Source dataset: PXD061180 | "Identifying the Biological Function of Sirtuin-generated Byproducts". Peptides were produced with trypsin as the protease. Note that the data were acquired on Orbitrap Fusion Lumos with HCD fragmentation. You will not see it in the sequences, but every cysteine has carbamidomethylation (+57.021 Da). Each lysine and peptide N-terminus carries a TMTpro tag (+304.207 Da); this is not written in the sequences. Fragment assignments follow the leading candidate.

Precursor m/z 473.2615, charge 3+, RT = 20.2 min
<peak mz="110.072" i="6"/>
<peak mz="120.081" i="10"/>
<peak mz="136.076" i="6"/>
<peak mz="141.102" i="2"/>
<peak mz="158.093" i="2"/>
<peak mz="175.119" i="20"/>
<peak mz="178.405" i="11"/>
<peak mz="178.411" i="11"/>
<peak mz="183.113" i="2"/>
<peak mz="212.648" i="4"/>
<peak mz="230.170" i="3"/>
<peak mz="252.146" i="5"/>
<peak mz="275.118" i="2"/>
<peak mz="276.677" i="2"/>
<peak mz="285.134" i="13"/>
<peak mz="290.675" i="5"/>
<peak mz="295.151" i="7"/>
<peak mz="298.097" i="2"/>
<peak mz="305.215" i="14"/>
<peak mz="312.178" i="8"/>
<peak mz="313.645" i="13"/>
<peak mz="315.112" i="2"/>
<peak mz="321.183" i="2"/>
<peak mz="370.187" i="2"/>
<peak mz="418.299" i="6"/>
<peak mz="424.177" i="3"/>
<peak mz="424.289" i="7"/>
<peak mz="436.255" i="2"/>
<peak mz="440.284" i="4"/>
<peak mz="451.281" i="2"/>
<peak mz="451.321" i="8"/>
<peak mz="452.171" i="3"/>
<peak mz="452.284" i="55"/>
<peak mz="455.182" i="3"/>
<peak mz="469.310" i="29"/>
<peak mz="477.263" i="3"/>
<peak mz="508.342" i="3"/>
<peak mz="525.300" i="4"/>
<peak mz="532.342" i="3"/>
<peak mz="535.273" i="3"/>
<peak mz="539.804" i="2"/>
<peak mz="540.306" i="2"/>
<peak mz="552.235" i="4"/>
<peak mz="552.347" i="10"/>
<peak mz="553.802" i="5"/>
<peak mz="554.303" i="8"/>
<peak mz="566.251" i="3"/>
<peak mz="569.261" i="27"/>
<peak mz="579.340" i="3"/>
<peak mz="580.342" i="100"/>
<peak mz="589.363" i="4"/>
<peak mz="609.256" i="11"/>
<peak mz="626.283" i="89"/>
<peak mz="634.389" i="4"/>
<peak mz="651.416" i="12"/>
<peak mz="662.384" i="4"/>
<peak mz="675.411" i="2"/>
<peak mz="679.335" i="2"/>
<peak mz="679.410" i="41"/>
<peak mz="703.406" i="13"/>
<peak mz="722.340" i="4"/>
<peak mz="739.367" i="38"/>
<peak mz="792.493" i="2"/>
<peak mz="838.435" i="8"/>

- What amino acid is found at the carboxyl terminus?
  Arginine, written R.

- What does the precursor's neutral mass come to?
  1416.763 Da [(m/z − 1.00728) × 3].

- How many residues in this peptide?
  Number of residues: 9.

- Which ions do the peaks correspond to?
  b2 = 580.34, y5 = 626.28, b1 = 452.28, b3 = 679.41, y6 = 739.37, y4 = 569.26, y1 = 175.12, tag ion = 305.22, y5++ = 313.65, y4++ = 285.13, a3 = 651.42, y5-NH3 = 609.26, imm. F = 120.08, a2 = 552.35, y2 = 312.18, y7 = 838.44, a1 = 424.29, y2-NH3 = 295.15, imm. H = 110.07, y4-NH3 = 552.24, y6-NH3 = 722.34, b3-NH3 = 662.38, GPCH internal = 452.17, y3-NH3 = 455.18, GPC internal = 315.11, y6++ = 370.19, y1-NH3 = 158.09, CH internal = 298.10, b4 = 792.49

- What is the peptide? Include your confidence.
  FQVLGPCHR, probability 99%

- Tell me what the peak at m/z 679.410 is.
  The signal at m/z 679.410 corresponds to b3, namely the first 3 residues (FQV), charge 1+.

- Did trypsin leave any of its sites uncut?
  It has none.

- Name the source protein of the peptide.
  Molybdenum cofactor sulfurase (MOCOS, Q96EN8), residues 802 to 810.

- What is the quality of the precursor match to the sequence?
  From the calculated m/z, 473.2613, an error of +0.4 ppm follows.